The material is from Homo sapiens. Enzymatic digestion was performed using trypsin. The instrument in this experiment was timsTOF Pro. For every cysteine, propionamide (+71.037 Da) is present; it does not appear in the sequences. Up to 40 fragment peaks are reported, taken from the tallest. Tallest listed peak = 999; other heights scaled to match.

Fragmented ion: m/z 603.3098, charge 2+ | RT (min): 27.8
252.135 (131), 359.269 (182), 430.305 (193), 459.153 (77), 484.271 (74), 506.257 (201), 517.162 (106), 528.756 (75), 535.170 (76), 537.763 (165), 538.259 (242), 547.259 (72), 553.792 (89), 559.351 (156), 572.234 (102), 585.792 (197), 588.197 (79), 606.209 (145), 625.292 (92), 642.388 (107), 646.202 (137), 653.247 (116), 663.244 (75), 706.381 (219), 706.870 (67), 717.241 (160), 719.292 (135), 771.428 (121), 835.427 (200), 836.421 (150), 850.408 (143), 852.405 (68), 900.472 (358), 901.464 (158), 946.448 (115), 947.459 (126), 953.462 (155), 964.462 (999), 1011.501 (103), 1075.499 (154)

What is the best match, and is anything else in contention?
IQEEM[Oxidation]EALVK [confident]

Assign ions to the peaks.
359.269: y3; 430.305: y4; 535.170: int. EEM[Oxidation]E; 537.763: y9-H2O²⁺; 538.259: y9-NH3²⁺; 559.351: y5; 642.388: y6-CH4SO; 706.381: y6; 771.428: y7-CH4SO; 835.427: y7; 900.472: y8-CH4SO; 946.448: y8-H2O; 947.459: y8-NH3; 964.462: y8; 1075.499: y9-NH3

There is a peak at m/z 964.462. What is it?
Ion y8 is the peak at m/z 964.462: the last 8 residues (EEMEALVK), charge 1+.

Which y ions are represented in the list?
y3, y4, y5, y6, y7 and y8.